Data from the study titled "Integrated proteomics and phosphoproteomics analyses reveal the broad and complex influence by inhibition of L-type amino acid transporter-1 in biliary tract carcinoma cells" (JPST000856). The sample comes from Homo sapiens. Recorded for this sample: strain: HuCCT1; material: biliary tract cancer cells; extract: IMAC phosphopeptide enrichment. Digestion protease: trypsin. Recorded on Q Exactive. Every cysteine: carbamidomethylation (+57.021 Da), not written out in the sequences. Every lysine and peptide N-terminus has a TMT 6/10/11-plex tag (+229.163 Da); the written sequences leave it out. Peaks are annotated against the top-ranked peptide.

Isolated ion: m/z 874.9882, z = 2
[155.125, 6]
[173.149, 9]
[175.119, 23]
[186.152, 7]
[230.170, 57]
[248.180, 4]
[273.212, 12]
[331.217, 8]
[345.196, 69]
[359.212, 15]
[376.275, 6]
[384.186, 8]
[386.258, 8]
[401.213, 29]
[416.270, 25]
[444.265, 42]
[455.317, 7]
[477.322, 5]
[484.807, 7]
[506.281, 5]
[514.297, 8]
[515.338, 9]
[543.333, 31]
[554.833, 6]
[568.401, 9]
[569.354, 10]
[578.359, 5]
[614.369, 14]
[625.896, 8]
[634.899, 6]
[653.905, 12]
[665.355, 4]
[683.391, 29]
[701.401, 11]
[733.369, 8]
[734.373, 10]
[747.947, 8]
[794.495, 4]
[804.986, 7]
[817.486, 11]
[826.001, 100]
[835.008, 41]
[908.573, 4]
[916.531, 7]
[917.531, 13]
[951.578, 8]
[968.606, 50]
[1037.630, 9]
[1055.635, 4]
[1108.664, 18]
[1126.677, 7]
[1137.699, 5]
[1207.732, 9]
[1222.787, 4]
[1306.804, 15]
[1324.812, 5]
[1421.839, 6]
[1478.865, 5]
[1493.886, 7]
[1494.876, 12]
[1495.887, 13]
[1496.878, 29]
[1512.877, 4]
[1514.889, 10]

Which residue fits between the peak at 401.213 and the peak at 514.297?
The observed gap, 113.084, agrees with the residue mass of leucine or isoleucine (L/I), 113.084.

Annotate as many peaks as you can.
175.12 y1 +R, 401.21 y3 +PE, 514.30 y4 +L, 968.61 y6 +PK, 484.81 y6++, 345.20 b1 +D, 444.27 b2 +V, 543.33 b3 +V, 614.37 b4 +A, 384.19 y3-NH3, 951.58 y6-NH3, 1037.63 y7-H3PO4, 1108.66 y8-H3PO4, 554.83 y8-H3PO4++, 1207.73 y9-H3PO4, 1306.80 y10-H3PO4, 653.91 y10-H3PO4++, 683.39 b5-H3PO4, 1137.70 b7-H3PO4, 569.35 b7-H3PO4++, 625.90 b8-H3PO4++, 416.27 a2, 515.34 a3, 826.00 precursor-H3PO4++, 455.32 internal PK, 568.40 internal PKL, 794.50 internal PKLPE, 230.17 intact tag

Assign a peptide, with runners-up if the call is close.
{"DVVAS(ph)PKLPER": "99%"}

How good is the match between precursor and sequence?
A theoretical m/z of 874.9892 puts the error at -1.2 ppm.

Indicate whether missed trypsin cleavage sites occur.
1, namely after K7.

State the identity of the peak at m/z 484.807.
At m/z 484.807 the ion is y6++, which denotes the last 6 residues (PKLPER), charge 2+.